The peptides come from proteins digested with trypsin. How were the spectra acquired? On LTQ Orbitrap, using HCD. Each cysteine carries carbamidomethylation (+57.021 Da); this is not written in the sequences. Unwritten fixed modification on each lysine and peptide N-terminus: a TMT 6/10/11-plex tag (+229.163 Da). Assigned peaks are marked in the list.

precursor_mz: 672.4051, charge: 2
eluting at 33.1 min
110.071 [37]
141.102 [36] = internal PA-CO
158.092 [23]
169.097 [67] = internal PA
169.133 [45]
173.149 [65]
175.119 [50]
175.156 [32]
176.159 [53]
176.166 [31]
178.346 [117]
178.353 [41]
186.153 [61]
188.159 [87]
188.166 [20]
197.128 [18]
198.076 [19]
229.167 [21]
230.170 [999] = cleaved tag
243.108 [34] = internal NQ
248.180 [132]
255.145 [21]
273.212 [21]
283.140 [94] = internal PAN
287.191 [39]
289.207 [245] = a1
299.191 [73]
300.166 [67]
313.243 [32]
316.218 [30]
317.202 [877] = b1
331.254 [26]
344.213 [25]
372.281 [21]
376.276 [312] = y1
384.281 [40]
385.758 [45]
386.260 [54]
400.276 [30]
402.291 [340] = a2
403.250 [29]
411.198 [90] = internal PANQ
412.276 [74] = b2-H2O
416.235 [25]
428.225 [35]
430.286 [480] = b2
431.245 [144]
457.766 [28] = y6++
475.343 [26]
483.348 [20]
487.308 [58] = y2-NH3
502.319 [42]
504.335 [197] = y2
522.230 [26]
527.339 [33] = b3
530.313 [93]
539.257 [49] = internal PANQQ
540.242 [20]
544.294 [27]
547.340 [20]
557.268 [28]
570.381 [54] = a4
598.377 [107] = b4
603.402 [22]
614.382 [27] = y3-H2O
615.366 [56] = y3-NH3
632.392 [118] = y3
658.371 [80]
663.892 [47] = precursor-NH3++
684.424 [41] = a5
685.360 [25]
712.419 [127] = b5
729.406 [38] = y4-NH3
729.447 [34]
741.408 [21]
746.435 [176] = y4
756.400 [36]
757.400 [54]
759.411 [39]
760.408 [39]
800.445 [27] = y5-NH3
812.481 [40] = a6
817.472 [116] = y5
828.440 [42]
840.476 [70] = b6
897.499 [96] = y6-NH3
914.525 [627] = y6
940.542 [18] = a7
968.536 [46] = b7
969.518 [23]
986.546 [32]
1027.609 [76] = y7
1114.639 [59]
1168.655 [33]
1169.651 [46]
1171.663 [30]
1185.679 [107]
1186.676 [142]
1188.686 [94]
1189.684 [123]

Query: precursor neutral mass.
1342.796 Da. Working: subtract the proton mass 1.00728 from the m/z, then multiply by 2.

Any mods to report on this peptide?
No, none to report.

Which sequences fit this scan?
SLPANQQK (prob. 99%)